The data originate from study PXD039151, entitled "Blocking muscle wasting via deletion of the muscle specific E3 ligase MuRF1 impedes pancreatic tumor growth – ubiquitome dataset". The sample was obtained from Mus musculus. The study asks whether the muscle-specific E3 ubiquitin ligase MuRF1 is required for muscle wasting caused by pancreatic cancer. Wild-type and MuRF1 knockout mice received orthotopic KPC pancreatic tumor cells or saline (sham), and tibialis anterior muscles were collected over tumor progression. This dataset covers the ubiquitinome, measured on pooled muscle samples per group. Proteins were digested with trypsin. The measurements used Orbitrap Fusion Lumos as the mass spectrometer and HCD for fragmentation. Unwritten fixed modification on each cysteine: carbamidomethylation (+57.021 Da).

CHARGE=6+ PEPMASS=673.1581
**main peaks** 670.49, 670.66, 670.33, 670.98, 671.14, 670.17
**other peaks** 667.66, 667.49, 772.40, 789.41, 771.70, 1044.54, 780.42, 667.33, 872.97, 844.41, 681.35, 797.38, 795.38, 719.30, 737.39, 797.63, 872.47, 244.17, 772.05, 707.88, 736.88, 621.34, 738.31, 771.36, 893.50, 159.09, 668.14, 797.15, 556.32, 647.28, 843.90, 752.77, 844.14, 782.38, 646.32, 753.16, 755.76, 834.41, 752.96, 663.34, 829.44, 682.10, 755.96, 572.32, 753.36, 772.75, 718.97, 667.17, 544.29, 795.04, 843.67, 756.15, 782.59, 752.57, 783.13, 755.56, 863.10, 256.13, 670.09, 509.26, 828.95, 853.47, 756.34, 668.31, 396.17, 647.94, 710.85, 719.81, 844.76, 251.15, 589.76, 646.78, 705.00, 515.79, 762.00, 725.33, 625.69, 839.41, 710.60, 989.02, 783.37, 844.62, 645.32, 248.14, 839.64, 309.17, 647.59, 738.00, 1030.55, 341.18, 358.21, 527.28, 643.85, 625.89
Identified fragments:
y2 244.17
y3 358.21
y4 544.29
y5 681.35
y5 2+ 341.18
y6 780.42
y7 893.50
y8 1030.55
y8 2+ 515.79
y9 2+ 572.32
y12 2+ 707.88
y13 2+ 789.41
y14 2+ 853.47
y16 3+ 621.34
y17 2+ 989.02
y23 3+ 863.10
b5 663.34
b3-NH3 396.17
b5-H2O 645.32
b5-NH3 646.32
b10-NH3 2+ 589.76
b11-H2O 2+ 646.78
a2 248.14
precursor-NH3 6+ 670.33
imm. W 159.09
Sequence: QFHLHWGSSDDHGSEHTVDGVKYAAELHLVHWNPK
How sure: good
Modified residues: none
Theoretical neutral mass: 4032.9044 Da
Precursor mass error: +0.1 ppm
Share of listed intensity explained: 23%
Taxon: Mus musculus
Measured neutral mass: 4032.905 Da